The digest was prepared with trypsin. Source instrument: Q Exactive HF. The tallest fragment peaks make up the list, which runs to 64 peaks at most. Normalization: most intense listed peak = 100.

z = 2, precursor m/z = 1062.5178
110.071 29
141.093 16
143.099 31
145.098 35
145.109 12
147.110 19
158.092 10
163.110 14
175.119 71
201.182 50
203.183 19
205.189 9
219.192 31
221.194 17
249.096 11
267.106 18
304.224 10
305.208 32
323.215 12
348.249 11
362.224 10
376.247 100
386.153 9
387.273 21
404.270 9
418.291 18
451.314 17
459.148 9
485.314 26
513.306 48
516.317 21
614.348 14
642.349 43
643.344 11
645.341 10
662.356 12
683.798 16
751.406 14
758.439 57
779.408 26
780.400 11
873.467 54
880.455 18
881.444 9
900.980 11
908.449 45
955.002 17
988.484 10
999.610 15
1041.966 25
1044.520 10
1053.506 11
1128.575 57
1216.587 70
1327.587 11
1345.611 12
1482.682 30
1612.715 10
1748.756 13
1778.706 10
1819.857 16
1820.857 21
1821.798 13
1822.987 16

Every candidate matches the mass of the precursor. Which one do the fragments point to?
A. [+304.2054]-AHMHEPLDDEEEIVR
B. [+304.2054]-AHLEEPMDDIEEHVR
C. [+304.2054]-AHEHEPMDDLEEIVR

C; [+304.2054]-AHEHEPMDDLEEIVR. Ion types: b and y; matched: 5 for A, 3 for B and 15 for C.

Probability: 0.99
Marked peaks:
110.071: imm. H
158.092: y1-NH3
175.119: y1
249.096: internal HE-H2O
267.106: internal HE
348.249: a1
376.247: b1
387.273: y3
485.314: a2
513.306: b2
516.317: y4
614.348: a3
642.349: b3
683.798: b9(2+)
758.439: y6
779.408: b4
873.467: y7
880.455: a5
908.449: b5
988.484: y8
1053.506: precursor-H2O(2+)
1216.587: y10
1345.611: y11
1482.682: y12